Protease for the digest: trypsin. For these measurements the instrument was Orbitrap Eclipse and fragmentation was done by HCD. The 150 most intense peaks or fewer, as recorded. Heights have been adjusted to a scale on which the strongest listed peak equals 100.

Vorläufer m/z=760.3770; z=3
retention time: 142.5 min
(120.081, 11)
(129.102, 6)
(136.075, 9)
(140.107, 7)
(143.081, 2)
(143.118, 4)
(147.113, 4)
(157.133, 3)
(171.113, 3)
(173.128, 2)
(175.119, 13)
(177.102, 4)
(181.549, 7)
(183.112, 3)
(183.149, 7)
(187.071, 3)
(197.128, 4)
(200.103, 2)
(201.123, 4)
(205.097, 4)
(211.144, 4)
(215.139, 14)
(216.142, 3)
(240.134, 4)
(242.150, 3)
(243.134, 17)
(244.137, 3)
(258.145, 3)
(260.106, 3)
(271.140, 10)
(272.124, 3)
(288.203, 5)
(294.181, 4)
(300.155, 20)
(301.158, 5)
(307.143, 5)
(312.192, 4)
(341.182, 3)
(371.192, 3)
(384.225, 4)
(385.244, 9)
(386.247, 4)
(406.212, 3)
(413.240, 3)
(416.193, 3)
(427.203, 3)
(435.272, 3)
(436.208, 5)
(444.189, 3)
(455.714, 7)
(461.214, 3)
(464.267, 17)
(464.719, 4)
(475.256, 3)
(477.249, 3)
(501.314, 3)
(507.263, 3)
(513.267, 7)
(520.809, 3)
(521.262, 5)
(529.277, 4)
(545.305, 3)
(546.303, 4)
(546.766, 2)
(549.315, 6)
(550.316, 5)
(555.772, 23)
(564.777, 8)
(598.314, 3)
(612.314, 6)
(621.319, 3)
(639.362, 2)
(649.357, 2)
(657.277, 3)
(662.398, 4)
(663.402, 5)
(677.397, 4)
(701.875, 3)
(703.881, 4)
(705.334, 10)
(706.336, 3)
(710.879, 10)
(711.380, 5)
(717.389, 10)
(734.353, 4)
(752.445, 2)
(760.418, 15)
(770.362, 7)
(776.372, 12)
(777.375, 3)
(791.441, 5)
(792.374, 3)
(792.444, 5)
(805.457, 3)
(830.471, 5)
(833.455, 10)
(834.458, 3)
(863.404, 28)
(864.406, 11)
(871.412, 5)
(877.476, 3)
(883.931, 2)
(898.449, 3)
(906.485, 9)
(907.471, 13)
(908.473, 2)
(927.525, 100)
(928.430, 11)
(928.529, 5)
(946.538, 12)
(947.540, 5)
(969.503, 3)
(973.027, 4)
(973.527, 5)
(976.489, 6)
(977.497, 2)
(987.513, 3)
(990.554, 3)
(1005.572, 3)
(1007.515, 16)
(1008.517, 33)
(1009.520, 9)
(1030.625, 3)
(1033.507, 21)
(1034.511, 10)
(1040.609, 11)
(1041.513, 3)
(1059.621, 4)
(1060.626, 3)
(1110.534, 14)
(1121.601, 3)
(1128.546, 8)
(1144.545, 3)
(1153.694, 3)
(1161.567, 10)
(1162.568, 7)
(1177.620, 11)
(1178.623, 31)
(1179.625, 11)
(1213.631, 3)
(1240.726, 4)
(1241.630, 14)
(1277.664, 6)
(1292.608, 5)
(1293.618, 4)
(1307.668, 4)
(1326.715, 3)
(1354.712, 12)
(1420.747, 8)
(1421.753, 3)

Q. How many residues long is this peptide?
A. 20 residues long.

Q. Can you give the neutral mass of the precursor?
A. 2278.109 Da, from (m/z − 1.00728) × 3.

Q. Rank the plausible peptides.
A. AAQLEPITYMQGLSAC[+57.0215]EQIR
Match probability: 99%

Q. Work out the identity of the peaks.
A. 136.08 -> imm Y | 143.08 -> b_2 | 175.12 -> y_1 | 271.14 -> b_3 | 288.20 -> y_2 | 384.23 -> b_4 | 513.27 -> b_5 | 545.31 -> y_4 | 705.33 -> y_5 | 706.34 -> y_5 M+1 | 776.37 -> y_6 | 777.38 -> y_6 M+1 | 863.40 -> y_7 | 864.41 -> y_7 M+1 | 883.93 -> y_15 2+ | 969.50 -> b_9-H2O | 976.49 -> y_8 | 977.50 -> y_8 M+1 | 987.51 -> b_9 | 1033.51 -> y_9 | 1034.51 -> y_9 M+1 | 1144.55 -> y_10-NH3 | 1161.57 -> y_10 | 1162.57 -> y_10 M+1 | 1292.61 -> y_11 | 1293.62 -> y_11 M+1

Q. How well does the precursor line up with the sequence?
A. The calculated value is m/z 760.3768, and the resulting error is +0.3 ppm.

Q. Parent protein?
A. Rho-related GTP-binding protein RhoF (RHOF, Q9HBH0, Homo sapiens), residues 147 to 166.